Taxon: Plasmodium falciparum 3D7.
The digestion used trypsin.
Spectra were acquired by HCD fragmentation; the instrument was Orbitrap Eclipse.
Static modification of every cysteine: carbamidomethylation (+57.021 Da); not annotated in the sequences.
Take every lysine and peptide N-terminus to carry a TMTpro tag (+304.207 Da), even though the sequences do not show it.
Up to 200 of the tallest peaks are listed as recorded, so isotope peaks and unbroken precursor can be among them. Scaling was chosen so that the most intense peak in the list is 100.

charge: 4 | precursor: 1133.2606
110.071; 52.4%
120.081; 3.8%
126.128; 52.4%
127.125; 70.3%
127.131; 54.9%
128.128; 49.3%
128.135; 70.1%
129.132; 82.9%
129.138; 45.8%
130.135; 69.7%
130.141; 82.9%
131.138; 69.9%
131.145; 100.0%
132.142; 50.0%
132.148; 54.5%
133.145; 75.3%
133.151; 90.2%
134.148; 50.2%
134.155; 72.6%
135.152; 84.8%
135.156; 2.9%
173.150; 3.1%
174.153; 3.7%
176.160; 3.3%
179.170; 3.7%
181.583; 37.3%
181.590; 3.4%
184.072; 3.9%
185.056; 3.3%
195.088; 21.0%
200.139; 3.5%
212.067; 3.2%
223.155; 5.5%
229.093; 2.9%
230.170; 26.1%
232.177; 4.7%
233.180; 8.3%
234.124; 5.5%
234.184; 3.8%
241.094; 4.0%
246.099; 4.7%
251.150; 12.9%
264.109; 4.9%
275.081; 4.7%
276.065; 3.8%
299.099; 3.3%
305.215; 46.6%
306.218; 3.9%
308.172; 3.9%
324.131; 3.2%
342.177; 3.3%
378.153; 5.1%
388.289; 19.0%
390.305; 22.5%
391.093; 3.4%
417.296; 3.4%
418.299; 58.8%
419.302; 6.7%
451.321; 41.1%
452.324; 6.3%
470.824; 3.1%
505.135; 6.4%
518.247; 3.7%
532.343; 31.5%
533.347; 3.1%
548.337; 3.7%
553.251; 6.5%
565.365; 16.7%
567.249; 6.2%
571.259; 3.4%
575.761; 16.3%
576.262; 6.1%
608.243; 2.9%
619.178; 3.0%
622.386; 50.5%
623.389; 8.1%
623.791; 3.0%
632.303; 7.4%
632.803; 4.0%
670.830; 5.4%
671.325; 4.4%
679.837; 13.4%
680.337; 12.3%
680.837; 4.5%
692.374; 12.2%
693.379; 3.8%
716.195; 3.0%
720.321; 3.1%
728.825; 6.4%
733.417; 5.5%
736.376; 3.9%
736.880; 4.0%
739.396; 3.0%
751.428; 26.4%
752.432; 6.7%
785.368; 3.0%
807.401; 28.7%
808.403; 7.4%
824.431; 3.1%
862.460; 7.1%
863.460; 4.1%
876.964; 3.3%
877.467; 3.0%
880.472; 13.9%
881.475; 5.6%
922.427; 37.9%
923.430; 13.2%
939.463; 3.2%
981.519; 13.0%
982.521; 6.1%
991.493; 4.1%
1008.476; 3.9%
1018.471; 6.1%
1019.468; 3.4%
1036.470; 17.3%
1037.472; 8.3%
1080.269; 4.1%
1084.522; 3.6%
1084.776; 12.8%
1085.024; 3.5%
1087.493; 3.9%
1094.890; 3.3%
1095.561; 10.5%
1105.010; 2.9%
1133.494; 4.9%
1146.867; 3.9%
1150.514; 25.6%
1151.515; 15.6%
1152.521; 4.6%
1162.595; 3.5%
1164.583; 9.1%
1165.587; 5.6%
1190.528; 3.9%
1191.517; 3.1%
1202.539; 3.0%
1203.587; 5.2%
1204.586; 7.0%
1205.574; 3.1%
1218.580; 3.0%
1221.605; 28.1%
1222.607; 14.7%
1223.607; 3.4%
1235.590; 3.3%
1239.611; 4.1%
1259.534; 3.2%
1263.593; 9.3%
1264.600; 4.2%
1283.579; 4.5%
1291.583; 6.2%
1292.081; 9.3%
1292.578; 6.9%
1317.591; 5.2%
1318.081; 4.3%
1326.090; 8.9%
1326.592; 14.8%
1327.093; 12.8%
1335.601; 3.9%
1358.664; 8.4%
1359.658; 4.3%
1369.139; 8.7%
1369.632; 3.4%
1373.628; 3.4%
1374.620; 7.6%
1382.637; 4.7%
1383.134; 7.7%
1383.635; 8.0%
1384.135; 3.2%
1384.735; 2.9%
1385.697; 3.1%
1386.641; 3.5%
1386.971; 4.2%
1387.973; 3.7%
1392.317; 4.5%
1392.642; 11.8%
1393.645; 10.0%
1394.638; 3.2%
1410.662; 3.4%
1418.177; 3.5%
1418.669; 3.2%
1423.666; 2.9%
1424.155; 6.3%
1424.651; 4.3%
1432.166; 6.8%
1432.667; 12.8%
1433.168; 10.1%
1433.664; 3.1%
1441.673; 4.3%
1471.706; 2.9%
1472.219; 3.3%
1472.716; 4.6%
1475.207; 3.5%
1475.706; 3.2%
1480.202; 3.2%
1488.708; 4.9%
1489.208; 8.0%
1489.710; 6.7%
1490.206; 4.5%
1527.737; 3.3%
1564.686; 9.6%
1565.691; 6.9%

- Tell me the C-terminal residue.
  The residue is lysine (K).

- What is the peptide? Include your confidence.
  INCDDNNLEGDSFNVANRNDS(+79.97)IVLHGS(+79.97)NTEEGNK 90%; INCDDNNLEGDS(+79.97)FNVANRNDSIVLHGS(+79.97)NTEEGNK 10%

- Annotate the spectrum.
  reporter 131.15
reporter 133.15
reporter 135.15
reporter 130.14
reporter 129.13
reporter 133.15
reporter 134.16
reporter 127.13
reporter 128.14
reporter 131.14
reporter 130.14
b1+ 418.30
reporter 127.13
reporter 132.15
imm(H) 110.07
reporter 126.13
y3+ 622.39
reporter 134.15
reporter 132.14
reporter 128.13
cleaved tag 305.22
reporter 129.14
y1+ 451.32
b5+ 922.43
b2+ 532.34
b4+ 807.40
y9-H3PO4+ 1221.61
y4+ 751.43
b7+ 1150.51
a1+ 390.31
internal HG 195.09
b6+ 1036.47
y2+ 565.37
b7+ 13C 1151.52
b21-H3PO4++ 13C 1326.59
y9-H3PO4+ 13C 1222.61
y5+ 880.47
y10-H3PO4++ 679.84
b5+ 13C 923.43
y6+ 981.52
internal LH 251.15
b23-H3PO4++ 13C 1432.67
b21-H3PO4++ 13C2 1327.09
y10-H3PO4++ 13C 680.34
b3+ 692.37
y7+ 1095.56
b23-H3PO4++ 13C2 1433.17
b11+ 1564.69
b8+ 1263.59
b20++ 13C 1292.08
y8-H3PO4+ 1164.58
b21-H3PO4++ 1326.09
y10-H3PO4+ 1358.66
b6+ 13C 1037.47
y3+ 13C 623.39
b22-H3PO4++ 13C2 1383.64
b24-H3PO4++ 13C 1489.21
b22-H3PO4++ 13C 1383.13
b9-H2O+ 1374.62
b4+ 13C 808.40
y5-H2O+ 862.46
b11+ 13C 1565.69
b20++ 13C2 1292.58
b23-H3PO4++ 1432.17
b24-H3PO4++ 13C2 1489.71
b1+ 13C 419.30
y4+ 13C 752.43
y10++ 728.83
internal NCDD 505.14
y1+ 13C 452.32
b20++ 1291.58
y6+ 13C 982.52
y5+ 13C 881.48
y8-H3PO4+ 13C 1165.59
internal LH-CO 223.16
y4-H2O+ 733.42
b24-H3PO4++ 1488.71
internal NC 275.08
b22-H3PO4++ 1382.64
b7+ 13C2 1152.52
y10-H3PO4++ 13C2 680.84
b24-H3PO4++ 13C3 1490.21
y10-H3PO4+ 13C 1359.66
b8+ 13C 1264.60
y5-H2O+ 13C 863.46
y11-H3PO4++ 13C 736.88
cleaved tag 13C 306.22
a6+ 1008.48
internal LHG 308.17
y11-H3PO4++ 736.38
imm(F) 120.08
internal CD 276.07
b3+ 13C 693.38
y2-NH3+ 548.34
internal CDD 391.09
y9-H3PO4+ 13C2 1223.61
internal NNL 342.18
b22-H3PO4++ 13C3 1384.14
b2+ 13C 533.35
b23-H3PO4++ 13C3 1433.66
y11++ 785.37
internal NN 229.09
reporter 135.16

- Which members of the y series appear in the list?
  y1, y2, y3, y4, y5, y6, y7, y10 and y11.

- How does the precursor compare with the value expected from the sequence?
  The mass error is +1.0 ppm, as the calculated m/z is 1133.2595.